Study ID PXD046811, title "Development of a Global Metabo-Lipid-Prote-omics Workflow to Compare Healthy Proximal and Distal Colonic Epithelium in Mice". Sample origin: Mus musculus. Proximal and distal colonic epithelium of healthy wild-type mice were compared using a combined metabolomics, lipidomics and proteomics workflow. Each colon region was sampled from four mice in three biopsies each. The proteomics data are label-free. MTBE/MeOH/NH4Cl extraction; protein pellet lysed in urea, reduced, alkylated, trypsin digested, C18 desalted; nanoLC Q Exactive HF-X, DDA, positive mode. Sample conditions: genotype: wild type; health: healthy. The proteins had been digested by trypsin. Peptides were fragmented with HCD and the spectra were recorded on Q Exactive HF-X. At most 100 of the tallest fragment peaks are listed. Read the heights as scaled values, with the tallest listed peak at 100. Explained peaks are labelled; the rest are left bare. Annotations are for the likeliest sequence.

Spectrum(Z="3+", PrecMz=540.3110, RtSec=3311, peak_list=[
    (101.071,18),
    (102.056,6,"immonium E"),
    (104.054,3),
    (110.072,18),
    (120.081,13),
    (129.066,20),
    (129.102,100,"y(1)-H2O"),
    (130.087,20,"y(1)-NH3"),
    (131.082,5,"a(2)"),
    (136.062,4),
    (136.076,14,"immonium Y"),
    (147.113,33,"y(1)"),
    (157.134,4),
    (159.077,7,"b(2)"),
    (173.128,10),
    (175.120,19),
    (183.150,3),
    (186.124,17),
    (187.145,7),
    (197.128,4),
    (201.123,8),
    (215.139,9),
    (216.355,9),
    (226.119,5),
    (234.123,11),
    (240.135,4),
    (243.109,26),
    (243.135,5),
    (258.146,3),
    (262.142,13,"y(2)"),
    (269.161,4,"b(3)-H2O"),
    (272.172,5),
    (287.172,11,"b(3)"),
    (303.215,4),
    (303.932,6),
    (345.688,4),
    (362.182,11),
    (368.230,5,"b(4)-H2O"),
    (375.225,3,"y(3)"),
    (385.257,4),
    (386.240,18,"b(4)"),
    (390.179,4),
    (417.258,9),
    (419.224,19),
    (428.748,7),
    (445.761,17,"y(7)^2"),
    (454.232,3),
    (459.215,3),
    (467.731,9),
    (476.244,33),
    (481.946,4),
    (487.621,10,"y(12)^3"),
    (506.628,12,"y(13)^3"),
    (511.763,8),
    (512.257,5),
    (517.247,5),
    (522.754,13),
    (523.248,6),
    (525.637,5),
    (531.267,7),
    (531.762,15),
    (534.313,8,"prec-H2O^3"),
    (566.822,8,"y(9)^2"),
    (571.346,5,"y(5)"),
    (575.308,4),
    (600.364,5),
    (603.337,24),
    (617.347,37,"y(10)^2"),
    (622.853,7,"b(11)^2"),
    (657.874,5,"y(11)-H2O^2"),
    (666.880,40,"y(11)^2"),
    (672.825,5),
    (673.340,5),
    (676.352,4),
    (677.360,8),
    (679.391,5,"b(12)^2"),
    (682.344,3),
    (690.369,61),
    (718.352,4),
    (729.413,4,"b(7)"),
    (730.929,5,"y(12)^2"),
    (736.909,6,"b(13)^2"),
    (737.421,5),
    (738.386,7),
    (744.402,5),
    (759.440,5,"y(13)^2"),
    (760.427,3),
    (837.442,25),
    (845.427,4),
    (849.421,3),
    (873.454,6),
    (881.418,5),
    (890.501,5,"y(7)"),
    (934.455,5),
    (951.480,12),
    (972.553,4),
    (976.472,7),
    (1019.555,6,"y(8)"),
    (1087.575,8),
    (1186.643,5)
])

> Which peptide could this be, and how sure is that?
* TGKVTLEYRPVIDK 0.99